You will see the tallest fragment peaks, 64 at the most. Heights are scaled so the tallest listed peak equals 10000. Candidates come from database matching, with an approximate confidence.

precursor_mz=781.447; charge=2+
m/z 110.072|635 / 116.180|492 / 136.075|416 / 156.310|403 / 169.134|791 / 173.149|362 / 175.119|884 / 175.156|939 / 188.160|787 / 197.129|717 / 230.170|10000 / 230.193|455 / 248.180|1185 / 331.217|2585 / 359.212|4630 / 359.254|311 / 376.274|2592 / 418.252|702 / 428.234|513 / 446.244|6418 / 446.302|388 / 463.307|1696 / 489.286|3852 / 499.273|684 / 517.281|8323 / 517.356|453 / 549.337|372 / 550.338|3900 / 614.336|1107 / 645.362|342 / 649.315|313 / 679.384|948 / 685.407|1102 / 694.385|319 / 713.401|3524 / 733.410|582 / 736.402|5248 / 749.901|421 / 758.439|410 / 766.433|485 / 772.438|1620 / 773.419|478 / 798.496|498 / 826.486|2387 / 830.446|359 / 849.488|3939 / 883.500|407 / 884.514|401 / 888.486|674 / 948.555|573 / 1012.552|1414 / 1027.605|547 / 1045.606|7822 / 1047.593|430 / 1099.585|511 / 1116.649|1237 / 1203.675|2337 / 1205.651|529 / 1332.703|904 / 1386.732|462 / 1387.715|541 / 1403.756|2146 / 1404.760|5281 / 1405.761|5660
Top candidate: (tmt)-ESAPVLGESSK(tmt) (0.99)
Modifications: a TMT 6/10/11-plex tag on the N-terminus and a TMT 6/10/11-plex tag on K11; Calculated mass: 1560.8765 Da; Share of listed intensity explained: 74%; Cleavages seen: 10 of 10; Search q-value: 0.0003; Source protein: Ubiquitin carboxyl-terminal hydrolase 19 (USP19, A0A8V0ZMH9); Protein positions: 328-338
Peak annotations: 230.170 = cleaved tag, 517.281 = b(3), 1045.606 = y(8), 446.244 = b(2), 736.402 = y(5), 359.212 = b(1), 849.488 = y(6), 550.338 = y(3), 489.286 = a(3), 713.401 = b(5), 376.274 = y(1), 331.217 = a(1), 826.486 = b(6), 1203.675 = y(10), 463.307 = y(2), 772.438 = precursor-H2O(2+), 1012.552 = b(8), 1116.649 = y(9), 614.336 = b(4), 685.407 = a(5), 679.384 = y(4), 169.134 = int PV-CO, 197.129 = int PV, 418.252 = a(2), 499.273 = b(3)-H2O, 948.555 = y(7), 1027.605 = y(8)-H2O, 428.234 = b(2)-H2O, 1099.585 = b(9), 883.500 = b(7)

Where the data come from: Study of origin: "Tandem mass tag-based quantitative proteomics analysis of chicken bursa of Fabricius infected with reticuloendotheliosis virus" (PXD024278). This one is from Gallus gallus. Recorded for this sample: strain: specific-pathogen-free chicken; material: bursa of Fabricius; fraction: 5. The protease here was trypsin. Note that the data were acquired on Q Exactive Plus with HCD fragmentation.